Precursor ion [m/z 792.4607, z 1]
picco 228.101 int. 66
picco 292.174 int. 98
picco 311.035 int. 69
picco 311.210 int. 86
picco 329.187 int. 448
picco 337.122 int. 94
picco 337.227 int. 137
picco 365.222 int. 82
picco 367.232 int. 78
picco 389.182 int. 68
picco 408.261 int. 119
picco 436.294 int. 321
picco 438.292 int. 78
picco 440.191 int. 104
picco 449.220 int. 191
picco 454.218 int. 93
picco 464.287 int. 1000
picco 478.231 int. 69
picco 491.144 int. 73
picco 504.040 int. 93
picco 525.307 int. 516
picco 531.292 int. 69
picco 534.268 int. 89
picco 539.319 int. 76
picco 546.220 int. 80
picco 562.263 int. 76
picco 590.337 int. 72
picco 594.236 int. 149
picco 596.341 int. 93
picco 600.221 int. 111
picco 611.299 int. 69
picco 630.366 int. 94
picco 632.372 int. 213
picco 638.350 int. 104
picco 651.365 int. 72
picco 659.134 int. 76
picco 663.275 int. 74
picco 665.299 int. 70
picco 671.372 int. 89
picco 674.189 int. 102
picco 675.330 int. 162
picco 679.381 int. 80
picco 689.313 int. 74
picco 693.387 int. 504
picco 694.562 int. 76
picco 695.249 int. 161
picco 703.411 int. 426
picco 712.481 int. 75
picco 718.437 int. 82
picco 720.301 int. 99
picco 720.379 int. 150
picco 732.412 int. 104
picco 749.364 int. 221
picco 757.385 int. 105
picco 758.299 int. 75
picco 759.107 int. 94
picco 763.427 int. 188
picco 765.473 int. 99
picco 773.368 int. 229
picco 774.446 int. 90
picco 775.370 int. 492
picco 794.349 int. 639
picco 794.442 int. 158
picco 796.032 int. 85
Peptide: VPAPVPAAA
Certainty: fairly confident
Other candidates: none
Modified residues: none
Elemental formula: C37H61N9O10
Calculated monoisotopic mass: 791.4541 Da
Error: -0.9 ppm
Cleavages seen: 7 of 8
Taxon: Homo sapiens
Measured neutral mass: 791.453 Da
Stretches of unproven order: P6-A7
Fragment ions: y4 at 329.187; y6 +PV at 525.307; y7 +A at 596.341; y8 +P at 693.387; b4 at 365.222; b5 +V at 464.287; b7 +PA at 632.372; b8 +A at 703.411; a4 at 337.227; a5 at 436.294; prec-H2O at 774.446

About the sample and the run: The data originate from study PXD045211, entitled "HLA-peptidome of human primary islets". The sample analysed here came from Homo sapiens. The sample: material: pancreatic islets; clinical group: non-diabetic donor; treatment: none (untreated); extract: HLA class I-bound peptides (W6/32 immunoprecipitation). The spectra come from peptides that were not subjected to protease digestion. Spectra from timsTOF SCP.